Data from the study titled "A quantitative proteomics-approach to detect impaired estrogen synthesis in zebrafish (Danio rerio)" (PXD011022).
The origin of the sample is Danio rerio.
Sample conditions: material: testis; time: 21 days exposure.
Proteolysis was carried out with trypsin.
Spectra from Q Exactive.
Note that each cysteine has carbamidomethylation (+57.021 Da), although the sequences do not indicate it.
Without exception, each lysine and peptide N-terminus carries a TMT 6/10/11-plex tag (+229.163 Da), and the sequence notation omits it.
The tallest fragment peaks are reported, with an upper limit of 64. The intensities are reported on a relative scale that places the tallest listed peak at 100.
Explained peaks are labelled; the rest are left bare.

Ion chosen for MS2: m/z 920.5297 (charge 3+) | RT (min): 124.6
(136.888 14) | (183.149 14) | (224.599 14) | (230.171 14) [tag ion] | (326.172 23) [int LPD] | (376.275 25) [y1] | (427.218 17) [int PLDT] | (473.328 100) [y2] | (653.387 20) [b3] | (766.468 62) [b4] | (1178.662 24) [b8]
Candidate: YFILPDSLPLDTLLVDIEPK
Estimated confidence: 0.90
Runners-up: none
Modifications: only the fixed ones; Precursor mass error: -5.1 ppm; Explained intensity: 87%; Bond coverage: 5 of 19; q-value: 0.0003; Source protein: Small nuclear ribonucleoprotein Sm D1 (snrpd1, Q8JHH1); Location: 67-86; Taxon: Danio rerio; Order not fixed by the main ion series: Y1-I3, P5-L8, P9-E18